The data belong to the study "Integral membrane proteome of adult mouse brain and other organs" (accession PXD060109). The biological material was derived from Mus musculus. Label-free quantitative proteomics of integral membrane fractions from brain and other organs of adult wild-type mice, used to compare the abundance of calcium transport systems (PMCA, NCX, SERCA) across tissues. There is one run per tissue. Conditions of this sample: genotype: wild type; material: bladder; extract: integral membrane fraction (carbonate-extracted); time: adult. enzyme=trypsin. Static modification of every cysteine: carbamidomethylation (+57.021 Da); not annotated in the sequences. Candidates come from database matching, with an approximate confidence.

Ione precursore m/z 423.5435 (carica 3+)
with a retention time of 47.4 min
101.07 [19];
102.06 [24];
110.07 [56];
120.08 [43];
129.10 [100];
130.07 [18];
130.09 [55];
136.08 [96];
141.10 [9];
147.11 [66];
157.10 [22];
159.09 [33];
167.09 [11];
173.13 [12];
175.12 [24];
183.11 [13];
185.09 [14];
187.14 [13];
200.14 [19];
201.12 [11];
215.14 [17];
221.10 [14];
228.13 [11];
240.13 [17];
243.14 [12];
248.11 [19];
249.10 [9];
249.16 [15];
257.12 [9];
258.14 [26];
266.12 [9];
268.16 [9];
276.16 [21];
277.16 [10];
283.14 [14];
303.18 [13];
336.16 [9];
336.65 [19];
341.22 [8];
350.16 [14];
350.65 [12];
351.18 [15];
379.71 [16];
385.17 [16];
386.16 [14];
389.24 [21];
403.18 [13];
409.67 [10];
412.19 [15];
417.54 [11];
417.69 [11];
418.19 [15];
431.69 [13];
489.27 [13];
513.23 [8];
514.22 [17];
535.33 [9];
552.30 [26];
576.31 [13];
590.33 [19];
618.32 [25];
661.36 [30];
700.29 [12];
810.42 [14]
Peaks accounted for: {"y1": 147.11, "y2": 276.16, "y3": 389.24, "y4": 552.30, "b2": 266.12, "b3": 403.18, "y1-H2O": 129.10, "y1-NH3": 130.09, "y2-H2O": 258.14, "b2-H2O": 248.11, "b2-NH3": 249.10, "b3-H2O": 385.17, "b3-NH3": 386.16, "b4-H2O": 513.23, "b4-NH3": 514.22, "b4-H2O²⁺": 257.12, "b5-NH3": 700.29, "b5-H2O²⁺": 350.16, "b5-NH3²⁺": 350.65, "b6-H2O²⁺": 431.69, "a1": 101.07, "prec-H2O³⁺": 417.54, "int(LE-CO)": 215.14, "int(LE)": 243.14, "int(YL-CO)": 249.16, "int(YL)": 277.16, "immonium E": 102.06, "immonium H": 110.07, "immonium Y": 136.08, "immonium W": 159.09}
Likeliest peptide: QHHQWYLEK
Probability: 0.99
Modified residues: none
Calculated monoisotopic mass: 1267.6098 Da
Error: -0.9 ppm
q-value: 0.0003
Source protein: 3-oxo-5-alpha-steroid 4-dehydrogenase 1 (Srd5a1, Q68FF9)